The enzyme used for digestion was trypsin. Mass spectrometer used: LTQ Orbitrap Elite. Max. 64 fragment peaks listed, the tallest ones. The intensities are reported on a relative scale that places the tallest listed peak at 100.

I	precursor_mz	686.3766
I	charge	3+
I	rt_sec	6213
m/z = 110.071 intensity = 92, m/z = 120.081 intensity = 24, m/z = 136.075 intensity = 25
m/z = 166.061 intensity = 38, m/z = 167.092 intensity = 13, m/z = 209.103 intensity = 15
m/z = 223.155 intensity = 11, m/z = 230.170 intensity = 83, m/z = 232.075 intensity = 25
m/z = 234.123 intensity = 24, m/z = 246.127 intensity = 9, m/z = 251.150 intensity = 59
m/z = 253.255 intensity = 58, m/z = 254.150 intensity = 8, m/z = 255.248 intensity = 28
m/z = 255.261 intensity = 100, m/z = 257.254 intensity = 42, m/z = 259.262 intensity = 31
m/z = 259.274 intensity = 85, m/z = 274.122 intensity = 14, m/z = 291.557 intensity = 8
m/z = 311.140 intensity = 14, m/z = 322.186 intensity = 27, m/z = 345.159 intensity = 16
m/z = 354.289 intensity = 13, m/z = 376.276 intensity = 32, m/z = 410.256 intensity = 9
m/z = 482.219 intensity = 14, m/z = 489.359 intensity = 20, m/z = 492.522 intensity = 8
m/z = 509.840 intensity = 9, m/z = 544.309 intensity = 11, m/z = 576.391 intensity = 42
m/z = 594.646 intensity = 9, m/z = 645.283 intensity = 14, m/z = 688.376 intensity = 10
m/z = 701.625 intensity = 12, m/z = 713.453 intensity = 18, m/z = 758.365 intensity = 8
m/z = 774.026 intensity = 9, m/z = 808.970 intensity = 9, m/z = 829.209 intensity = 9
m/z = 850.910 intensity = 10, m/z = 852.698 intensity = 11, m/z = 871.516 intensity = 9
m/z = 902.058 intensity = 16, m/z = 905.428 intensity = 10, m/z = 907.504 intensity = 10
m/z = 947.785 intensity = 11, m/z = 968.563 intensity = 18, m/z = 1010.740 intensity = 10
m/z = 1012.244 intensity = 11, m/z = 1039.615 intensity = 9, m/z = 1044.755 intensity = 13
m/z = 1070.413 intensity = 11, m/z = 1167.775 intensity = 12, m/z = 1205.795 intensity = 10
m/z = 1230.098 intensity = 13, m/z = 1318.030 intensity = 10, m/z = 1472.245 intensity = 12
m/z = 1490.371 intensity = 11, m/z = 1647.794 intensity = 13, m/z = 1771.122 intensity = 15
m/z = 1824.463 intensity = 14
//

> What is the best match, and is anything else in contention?
IHAC(cam)LYFIAPTGHSLK(tmt) [0.99]

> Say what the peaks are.
imm. H (110.071) | intact tag (230.170) | b2 (251.150) | y3 (576.391) | y1 (376.276) | b3 (322.186) | imm. Y (136.075) | imm. F (120.081) | y2 (489.359) | y4 (713.453) | y7 (968.563) | int. AC(cam)L (345.159) | b4 (482.219) | a2 (223.155) | b7 (905.428) | y6 (871.516) | y8 (1039.615) | b6 (758.365)

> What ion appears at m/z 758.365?
You are looking at b6 at m/z 758.365, which corresponds to the first 6 residues (IHACLY), charge 1+.

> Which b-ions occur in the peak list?
b2, b3, b4, b6 and b7.

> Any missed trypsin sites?
Zero.

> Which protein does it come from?
Septin (MGAL_10B044968, A0A8B6BFN0), residues 157 to 172.